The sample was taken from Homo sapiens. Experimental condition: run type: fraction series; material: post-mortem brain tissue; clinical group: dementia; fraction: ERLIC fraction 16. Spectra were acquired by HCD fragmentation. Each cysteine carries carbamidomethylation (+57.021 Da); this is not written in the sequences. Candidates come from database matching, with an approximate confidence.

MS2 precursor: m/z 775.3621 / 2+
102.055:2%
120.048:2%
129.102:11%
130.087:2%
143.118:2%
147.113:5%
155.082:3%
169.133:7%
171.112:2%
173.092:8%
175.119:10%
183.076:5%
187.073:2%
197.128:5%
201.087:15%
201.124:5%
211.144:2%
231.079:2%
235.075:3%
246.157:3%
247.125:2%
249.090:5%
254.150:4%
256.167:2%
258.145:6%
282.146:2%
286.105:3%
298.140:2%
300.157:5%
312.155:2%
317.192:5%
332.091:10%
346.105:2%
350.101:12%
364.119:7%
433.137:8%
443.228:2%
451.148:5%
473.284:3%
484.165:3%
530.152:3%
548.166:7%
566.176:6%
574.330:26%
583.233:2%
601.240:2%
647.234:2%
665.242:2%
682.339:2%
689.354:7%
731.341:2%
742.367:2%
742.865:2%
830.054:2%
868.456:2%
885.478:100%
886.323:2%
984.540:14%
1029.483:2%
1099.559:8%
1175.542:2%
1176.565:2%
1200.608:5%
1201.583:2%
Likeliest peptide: DSM(ox)TDVPVDTGVAAR (confidence 99%)
Modifications: oxidation on M3 | Molecular formula: C62H104N18O26S | Monoisotopic mass: 1548.7090 Da | Share of listed intensity explained: 72% | From protein: Tumor protein D54 (TPD52L2, O43399) | Protein's organism: Homo sapiens | Precursor neutral mass: 1548.710 Da | Residues whose order the peaks leave open: D1-M3, P7-V8, G11-V12
Fragment ions: 143.118 = int. VA-CO, 169.133 = int. VP-CO, 171.112 = int. VA, 175.119 = y1, 197.128 = int. VP, 231.079 = int. M(ox)T-H2O, 235.075 = int. SM(ox), 246.157 = y2, 249.090 = int. M(ox)T, 258.145 = int. TGV, 286.105 = b3-CH4SO, 312.155 = int. DVP, 317.192 = y3, 332.091 = b3-H2O, 346.105 = int. M(ox)TD-H2O, 350.101 = b3, 364.119 = int. M(ox)TD, 433.137 = b4-H2O, 451.148 = b4, 473.284 = y5, 548.166 = b5-H2O, 566.176 = b5, 574.330 = y6, 647.234 = b6-H2O, 665.242 = b6, 689.354 = y7, 868.456 = y9-NH3, 885.478 = y9, 984.540 = y10, 1099.559 = y11, 1200.608 = y12